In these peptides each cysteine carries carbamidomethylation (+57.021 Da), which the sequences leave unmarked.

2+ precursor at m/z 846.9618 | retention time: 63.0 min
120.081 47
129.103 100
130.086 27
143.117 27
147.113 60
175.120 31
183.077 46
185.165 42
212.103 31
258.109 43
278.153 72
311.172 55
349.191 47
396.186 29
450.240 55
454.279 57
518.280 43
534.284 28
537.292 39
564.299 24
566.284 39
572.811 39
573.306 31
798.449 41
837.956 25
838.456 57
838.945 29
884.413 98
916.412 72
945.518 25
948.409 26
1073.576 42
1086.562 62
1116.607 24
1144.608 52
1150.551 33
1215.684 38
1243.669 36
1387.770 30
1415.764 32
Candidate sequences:
- QRLGLTEFQAVTAMK | confident, 99%
Mods: none
Formula: C74H125N21O22S
Monoisotopic mass: 1691.9029 Da
Precursor mass error: +3.6 ppm
Share of listed intensity explained: 44%
Bond coverage: 8 of 14
Protein match: Arginine kinase (DPMN_045310, A0A9D4I1A3)
Residues: 382-396
Precursor neutral mass: 1691.909 Da
Stretches of unproven order: Q1-E7
Explained peaks:
120.081 47 imm(F)
129.103 100 y1-H2O
130.086 27 y1-NH3
143.117 27 none
147.113 60 y1
175.120 31 none
183.077 46 none
185.165 42 none
212.103 31 none
258.109 43 none
278.153 72 y2
311.172 55 none
349.191 47 y3
396.186 29 none
450.240 55 y4
454.279 57 none
518.280 43 none
534.284 28 none
537.292 39 b9++
564.299 24 b10-NH3++
566.284 39 none
572.811 39 b10++
573.306 31 none
798.449 41 b7
837.956 25 parent-H2O++
838.456 57 none
838.945 29 none
884.413 98 none
916.412 72 none
945.518 25 b8
948.409 26 none
1073.576 42 b9
1086.562 62 none
1116.607 24 none
1144.608 52 b10
1150.551 33 none
1215.684 38 none
1243.669 36 none
1387.770 30 a13
1415.764 32 b13

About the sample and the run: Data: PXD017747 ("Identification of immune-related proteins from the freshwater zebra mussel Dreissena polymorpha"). Species of origin: Dreissena polymorpha. Protein cleavage by trypsin. The instrument was Q Exactive HF.